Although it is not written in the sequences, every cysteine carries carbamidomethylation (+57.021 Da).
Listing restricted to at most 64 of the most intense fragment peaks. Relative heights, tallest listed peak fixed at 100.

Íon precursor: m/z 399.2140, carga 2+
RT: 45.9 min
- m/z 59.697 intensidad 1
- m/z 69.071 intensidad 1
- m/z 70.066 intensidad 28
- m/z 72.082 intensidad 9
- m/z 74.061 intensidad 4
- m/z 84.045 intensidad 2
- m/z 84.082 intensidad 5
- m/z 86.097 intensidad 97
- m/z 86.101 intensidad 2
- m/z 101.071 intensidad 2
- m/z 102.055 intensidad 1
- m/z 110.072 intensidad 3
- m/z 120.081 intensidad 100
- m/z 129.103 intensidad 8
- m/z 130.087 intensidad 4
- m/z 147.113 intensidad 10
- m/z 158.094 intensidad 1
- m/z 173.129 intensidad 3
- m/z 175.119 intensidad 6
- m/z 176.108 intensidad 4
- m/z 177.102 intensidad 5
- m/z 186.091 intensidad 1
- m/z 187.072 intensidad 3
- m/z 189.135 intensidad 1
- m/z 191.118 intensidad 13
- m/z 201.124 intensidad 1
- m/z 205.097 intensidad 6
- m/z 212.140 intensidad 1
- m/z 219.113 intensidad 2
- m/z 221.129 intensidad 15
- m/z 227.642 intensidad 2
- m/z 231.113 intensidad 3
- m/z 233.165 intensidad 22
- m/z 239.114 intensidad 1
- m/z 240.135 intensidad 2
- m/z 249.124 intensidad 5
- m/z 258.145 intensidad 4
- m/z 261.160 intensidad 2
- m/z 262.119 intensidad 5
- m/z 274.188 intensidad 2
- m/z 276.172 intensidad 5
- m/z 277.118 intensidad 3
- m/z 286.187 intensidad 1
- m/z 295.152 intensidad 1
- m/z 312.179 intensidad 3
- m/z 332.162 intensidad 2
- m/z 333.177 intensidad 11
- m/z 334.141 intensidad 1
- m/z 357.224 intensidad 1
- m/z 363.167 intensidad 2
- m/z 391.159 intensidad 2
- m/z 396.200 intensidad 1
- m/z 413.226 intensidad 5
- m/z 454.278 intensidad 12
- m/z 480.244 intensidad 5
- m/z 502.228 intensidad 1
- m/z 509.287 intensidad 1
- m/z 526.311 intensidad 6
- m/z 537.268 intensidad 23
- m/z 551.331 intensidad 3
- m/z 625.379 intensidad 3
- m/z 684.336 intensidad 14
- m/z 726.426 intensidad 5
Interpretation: LFGFGEK 98%
Modified residues: none
Elemental formula: C39H56N8O10
Explained intensity: 66%
Backbone bonds with an ion: 5 of 6
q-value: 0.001
Neutral mass: 796.413 Da
Termini: one end was not made by the enzyme
Stretches of unproven order: G5-E6
Assignments:
- m/z 59.697 intensidad 1 ?
- m/z 69.071 intensidad 1 ?
- m/z 70.066 intensidad 28 ?
- m/z 72.082 intensidad 9 ?
- m/z 74.061 intensidad 4 ?
- m/z 84.045 intensidad 2 imm. E-H2O
- m/z 84.082 intensidad 5 imm. K-NH3
- m/z 86.097 intensidad 97 imm. L/I
- m/z 86.101 intensidad 2 ?
- m/z 101.071 intensidad 2 ?
- m/z 102.055 intensidad 1 imm. E
- m/z 110.072 intensidad 3 ?
- m/z 120.081 intensidad 100 imm. F
- m/z 129.103 intensidad 8 y1-H2O
- m/z 130.087 intensidad 4 y1-NH3
- m/z 147.113 intensidad 10 y1
- m/z 158.094 intensidad 1 ?
- m/z 173.129 intensidad 3 ?
- m/z 175.119 intensidad 6 ?
- m/z 176.108 intensidad 4 ?
- m/z 177.102 intensidad 5 FG-CO internal
- m/z 186.091 intensidad 1 ?
- m/z 187.072 intensidad 3 GE internal
- m/z 189.135 intensidad 1 ?
- m/z 191.118 intensidad 13 ?
- m/z 201.124 intensidad 1 ?
- m/z 205.097 intensidad 6 FG internal
- m/z 212.140 intensidad 1 ?
- m/z 219.113 intensidad 2 ?
- m/z 221.129 intensidad 15 ?
- m/z 227.642 intensidad 2 ?
- m/z 231.113 intensidad 3 ?
- m/z 233.165 intensidad 22 a2
- m/z 239.114 intensidad 1 ?
- m/z 240.135 intensidad 2 ?
- m/z 249.124 intensidad 5 ?
- m/z 258.145 intensidad 4 y2-H2O
- m/z 261.160 intensidad 2 b2
- m/z 262.119 intensidad 5 GFG internal
- m/z 274.188 intensidad 2 ?
- m/z 276.172 intensidad 5 ?
- m/z 277.118 intensidad 3 ?
- m/z 286.187 intensidad 1 ?
- m/z 295.152 intensidad 1 ?
- m/z 312.179 intensidad 3 ?
- m/z 332.162 intensidad 2 ?
- m/z 333.177 intensidad 11 y3
- m/z 334.141 intensidad 1 FGE internal
- m/z 357.224 intensidad 1 ?
- m/z 363.167 intensidad 2 ?
- m/z 391.159 intensidad 2 GFGE internal
- m/z 396.200 intensidad 1 ?
- m/z 413.226 intensidad 5 ?
- m/z 454.278 intensidad 12 ?
- m/z 480.244 intensidad 5 y4
- m/z 502.228 intensidad 1 ?
- m/z 509.287 intensidad 1 ?
- m/z 526.311 intensidad 6 ?
- m/z 537.268 intensidad 23 y5
- m/z 551.331 intensidad 3 ?
- m/z 625.379 intensidad 3 ?
- m/z 684.336 intensidad 14 y6
- m/z 726.426 intensidad 5 ?

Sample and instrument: Enzymatic digestion was performed using trypsin. Peptide fragmentation: HCD.